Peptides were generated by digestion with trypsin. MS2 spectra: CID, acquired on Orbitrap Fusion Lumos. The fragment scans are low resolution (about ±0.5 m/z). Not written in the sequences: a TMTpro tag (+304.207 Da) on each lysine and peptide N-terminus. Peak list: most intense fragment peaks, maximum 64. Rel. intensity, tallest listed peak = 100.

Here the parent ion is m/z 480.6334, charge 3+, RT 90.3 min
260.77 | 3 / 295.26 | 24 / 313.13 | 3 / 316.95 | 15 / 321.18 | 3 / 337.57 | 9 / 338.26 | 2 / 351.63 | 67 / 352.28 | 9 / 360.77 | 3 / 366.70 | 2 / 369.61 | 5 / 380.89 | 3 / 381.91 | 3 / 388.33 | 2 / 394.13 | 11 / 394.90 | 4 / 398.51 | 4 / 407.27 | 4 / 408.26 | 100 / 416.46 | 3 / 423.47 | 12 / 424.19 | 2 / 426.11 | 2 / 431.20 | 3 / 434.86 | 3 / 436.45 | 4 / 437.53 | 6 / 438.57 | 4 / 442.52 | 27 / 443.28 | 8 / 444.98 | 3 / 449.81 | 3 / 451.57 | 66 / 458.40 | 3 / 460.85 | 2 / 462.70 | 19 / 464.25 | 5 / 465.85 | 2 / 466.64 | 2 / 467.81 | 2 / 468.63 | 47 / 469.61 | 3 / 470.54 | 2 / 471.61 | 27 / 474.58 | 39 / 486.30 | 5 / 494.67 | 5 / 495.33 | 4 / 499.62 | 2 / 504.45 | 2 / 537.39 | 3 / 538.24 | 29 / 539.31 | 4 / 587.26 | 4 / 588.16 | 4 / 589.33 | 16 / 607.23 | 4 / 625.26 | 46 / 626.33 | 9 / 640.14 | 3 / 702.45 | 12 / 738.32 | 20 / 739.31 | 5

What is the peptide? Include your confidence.
  HFLLSSK 0.99

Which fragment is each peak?
295.26 (b2++), 351.63 (b3++), 408.26 (b4++), 451.57 (b5++ or y1+), 474.58 (parent-H2O+++), 538.24 (y2+), 539.31 (y2+ M+1), 589.33 (b2+), 625.26 (y3+), 626.33 (y3+ M+1), 702.45 (b3+), 738.32 (y4+), 739.31 (y4+ M+1)

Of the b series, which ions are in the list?
b2, b3 and b4.